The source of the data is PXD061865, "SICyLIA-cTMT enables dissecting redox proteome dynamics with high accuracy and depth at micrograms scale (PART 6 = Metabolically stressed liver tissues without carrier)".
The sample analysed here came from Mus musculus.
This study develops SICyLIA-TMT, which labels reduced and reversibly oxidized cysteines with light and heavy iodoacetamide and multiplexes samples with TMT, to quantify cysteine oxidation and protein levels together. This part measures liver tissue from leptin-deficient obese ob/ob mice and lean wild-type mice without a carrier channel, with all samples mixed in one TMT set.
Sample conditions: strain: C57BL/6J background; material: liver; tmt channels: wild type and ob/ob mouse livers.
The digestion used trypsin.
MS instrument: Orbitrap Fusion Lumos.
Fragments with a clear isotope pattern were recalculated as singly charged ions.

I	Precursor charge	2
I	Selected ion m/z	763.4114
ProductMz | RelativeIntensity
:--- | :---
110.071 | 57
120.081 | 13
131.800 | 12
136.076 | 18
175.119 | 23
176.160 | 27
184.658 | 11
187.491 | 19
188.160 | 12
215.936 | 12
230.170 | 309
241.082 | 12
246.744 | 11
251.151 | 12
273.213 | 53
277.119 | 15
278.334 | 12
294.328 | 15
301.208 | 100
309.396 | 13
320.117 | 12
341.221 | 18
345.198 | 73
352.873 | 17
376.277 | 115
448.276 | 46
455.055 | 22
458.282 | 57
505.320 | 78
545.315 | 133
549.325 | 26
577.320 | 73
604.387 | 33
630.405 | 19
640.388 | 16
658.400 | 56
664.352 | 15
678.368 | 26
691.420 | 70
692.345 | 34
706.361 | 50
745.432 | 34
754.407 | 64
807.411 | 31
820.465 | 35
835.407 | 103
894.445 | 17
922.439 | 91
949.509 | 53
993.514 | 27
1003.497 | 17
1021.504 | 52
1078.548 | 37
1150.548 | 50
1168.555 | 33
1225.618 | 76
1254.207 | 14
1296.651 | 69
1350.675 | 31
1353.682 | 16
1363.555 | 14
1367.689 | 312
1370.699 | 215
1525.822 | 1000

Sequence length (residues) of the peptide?
The peptide is 9 residues long.

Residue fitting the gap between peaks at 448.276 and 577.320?
Difference 129.044, in line with glutamate (E) (residue mass 129.043).

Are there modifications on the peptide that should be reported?
Yes, it has a TMT 6/10/11-plex tag on the N-terminus and a TMT 6/10/11-plex tag on K9.

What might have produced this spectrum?
[+229.1629]-AFEEESVEK[+229.1629] - 99%

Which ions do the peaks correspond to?
120.081,imm(F)
230.170,whole tag
273.213,a1
301.208,b1
376.277,y1
448.276,b2
505.320,y2
549.325,a3
577.320,b3
604.387,y3
678.368,a4
691.420,y4
706.361,b4
754.407,prec-H2O^2
807.411,a5
820.465,y5
835.407,b5
894.445,a6
922.439,b6
949.509,y6
993.514,a7
1003.497,b7-H2O
1021.504,b7
1078.548,y7
1150.548,b8
1225.618,y8
1525.822,prec

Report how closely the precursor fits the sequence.
Calc. m/z 763.4111, error +0.3 ppm.

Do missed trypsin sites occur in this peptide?
None present.

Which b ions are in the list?
b1, b2, b3, b4, b5, b6, b7 and b8.

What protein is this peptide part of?
Chitinase-like protein 3 (Chil3, O35744), residues 165 to 173.